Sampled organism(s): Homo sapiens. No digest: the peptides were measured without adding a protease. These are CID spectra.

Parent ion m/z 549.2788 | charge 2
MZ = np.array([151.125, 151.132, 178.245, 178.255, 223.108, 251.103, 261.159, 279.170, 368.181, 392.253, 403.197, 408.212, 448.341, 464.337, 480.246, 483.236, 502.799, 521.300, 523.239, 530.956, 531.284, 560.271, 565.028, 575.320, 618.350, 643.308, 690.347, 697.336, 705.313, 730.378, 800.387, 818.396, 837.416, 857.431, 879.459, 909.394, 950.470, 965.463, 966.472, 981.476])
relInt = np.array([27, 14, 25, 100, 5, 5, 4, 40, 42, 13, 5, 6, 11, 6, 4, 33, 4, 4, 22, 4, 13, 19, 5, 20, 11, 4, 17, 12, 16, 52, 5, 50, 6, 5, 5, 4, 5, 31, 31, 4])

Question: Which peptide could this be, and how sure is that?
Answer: FLSQVDFEL
Probability correct: 98%
Also possible: none in contention

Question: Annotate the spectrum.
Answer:
| m/z | ion |
|---|---|
| 408.212 | y3 |
| 523.239 | y4 |
| 950.470 | y8 |
| 261.159 | b2 |
| 575.320 | b5 |
| 690.347 | b6 |
| 837.416 | b7 |
Likely also present: SLPDFGISYV, charge 2, m/z 549.28; its peaks: y3 368.181, b5 560.271, b7 730.378, y7 800.387